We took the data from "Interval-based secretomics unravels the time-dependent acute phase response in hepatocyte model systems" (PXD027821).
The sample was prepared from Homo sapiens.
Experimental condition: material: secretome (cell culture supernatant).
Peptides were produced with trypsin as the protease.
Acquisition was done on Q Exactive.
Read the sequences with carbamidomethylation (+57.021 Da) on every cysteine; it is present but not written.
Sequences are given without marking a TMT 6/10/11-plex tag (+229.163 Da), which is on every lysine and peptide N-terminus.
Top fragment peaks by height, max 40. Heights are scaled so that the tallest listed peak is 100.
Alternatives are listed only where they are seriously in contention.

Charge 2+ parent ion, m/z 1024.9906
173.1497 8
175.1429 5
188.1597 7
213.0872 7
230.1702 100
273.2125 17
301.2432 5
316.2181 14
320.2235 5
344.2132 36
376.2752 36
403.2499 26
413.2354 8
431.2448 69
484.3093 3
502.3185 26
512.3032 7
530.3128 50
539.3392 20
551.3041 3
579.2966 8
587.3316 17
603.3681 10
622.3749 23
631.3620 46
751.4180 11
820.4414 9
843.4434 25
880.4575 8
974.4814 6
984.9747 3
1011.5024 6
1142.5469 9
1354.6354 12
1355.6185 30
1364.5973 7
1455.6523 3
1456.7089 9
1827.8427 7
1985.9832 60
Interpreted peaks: 230.1702: whole tag, 431.2448: b2, 530.3128: b3, 631.3620: b4, 376.2752: y1, 344.2132: b1, 403.2499: a2, 502.3185: a3, 843.4434: b6, 539.3392: y2, 316.2181: a1, 603.3681: a4, 1142.5469: y7-CH4SO, 413.2354: b2-H2O, 213.0872: internal-PD, 512.3032: b3-H2O, 974.4814: b7, 1011.5024: y6-CH4SO
Match: NSVTPDMM(ox)EEMYK, probability 0.60; or NSVTPDMMEEM(ox)YK, probability 0.35
These differ only in where the modification sits.
Organism: Homo sapiens